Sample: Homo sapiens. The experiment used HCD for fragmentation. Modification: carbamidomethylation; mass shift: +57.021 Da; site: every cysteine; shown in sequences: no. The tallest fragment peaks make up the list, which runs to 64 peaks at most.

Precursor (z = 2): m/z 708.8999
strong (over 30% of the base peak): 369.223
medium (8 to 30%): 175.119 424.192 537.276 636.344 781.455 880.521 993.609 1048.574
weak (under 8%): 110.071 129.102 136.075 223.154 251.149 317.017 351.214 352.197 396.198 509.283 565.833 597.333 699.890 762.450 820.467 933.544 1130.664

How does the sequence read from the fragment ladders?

The precursor ion (m/z 708.8999, charge 2+) has a neutral mass of 1415.785 Da.

Take water plus a proton (19.018) as the start and read the y series from the C-terminus:
y1 175.119: +156.101 = R
y3 369.223: +194.104 = possibly P + P
y5 597.333: +228.110 = a gap consistent with D + L/I, or E + V, or M + P
y7 781.455: +184.122 = a gap consistent with A + L/I
y8 880.521: +99.066 = V
y9 993.609: +113.088 = L/I
y10 1130.664: +137.055 = H
Spacing between the final y ion and MH+: 286.13 = a stretch that the mass alone does not identify

Here is the b series, read from the N-terminus and starting from a proton (1.007):
b? 424.192: +423.185 = a stretch that the mass alone does not identify
b? 537.276: +113.084 = L/I
b? 636.344: +99.068 = V
b? 820.467: +184.123 = a gap consistent with A + L/I
b? 933.544: +113.077 = L/I
b? 1048.574: +115.030 = D
End of the b ladder to MH+ - H2O: 350.21 = a stretch that the mass alone does not identify

From these steps alone: [gap 286.13]HLV[gap 184.123]LD[gap 194.104]R. L is written for L/I.

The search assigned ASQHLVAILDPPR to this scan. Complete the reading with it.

The gap of 286.13 is ASQ, calculated 286.128.
The gap of 184.123 is AI, calculated 184.121.
The gap of 194.104 is PP, calculated 194.106.
The whole peptide comes to 1415.788 Da, against 1415.785 measured.

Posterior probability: 99%
Identified fragments: 175.119 = y1, 369.223 = y3, 597.333 = y5, 781.455 = y7, 880.521 = y8, 993.609 = y9, 1130.664 = y10, 565.833 = y10++, 424.192 = b4, 537.276 = b5, 636.344 = b6, 820.467 = b8, 933.544 = b9, 1048.574 = b10, 351.214 = y3-H2O, 352.197 = y3-NH3, 396.198 = a4, 509.283 = a5, 699.890 = prec-H2O++, 223.154 = internal-HL-CO, 251.149 = internal-HL, 110.071 = immonium H